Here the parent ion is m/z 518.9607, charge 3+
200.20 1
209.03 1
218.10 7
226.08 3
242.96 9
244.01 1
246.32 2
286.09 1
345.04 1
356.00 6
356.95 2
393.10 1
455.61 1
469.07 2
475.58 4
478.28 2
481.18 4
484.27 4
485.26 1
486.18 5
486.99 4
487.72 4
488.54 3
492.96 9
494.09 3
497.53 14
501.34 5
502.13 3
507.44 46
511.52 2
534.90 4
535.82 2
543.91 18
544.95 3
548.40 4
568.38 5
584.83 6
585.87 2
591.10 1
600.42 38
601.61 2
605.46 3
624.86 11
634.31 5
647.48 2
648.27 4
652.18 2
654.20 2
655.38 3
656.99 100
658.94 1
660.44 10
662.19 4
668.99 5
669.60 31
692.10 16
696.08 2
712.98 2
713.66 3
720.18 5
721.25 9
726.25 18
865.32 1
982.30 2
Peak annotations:
y2 +AK: 218.10
y9++: 543.91
y10++ +I: 600.42
y11++ +L: 656.99
y12++ +Q: 721.25
b2 +NQ: 242.96
b3 +L: 356.00
b4 +I: 469.07
b11++: 669.60
b11-H2O++: 660.44
Top hit: NQLIIHM(ox)LKTEAK, probability 98%
Mods: oxidation on M7
Elemental formula: C68H119N19O20S
Matched intensity: 48%
Protein match: Palmitoyltransferase ZDHHC13 (ZDHHC13, Q8IUH4)
Position in protein: 262-274
Protein's organism: Homo sapiens
Measured neutral mass: 1553.860 Da
Order not fixed by the main ion series: I5-E11, A12-K13

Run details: Sample species: Homo sapiens. Conditions of this sample: material: purified ZDHHC13 protein gel band. MS used: Orbitrap Fusion. MS2 resolution: low (0.5 m/z tolerance).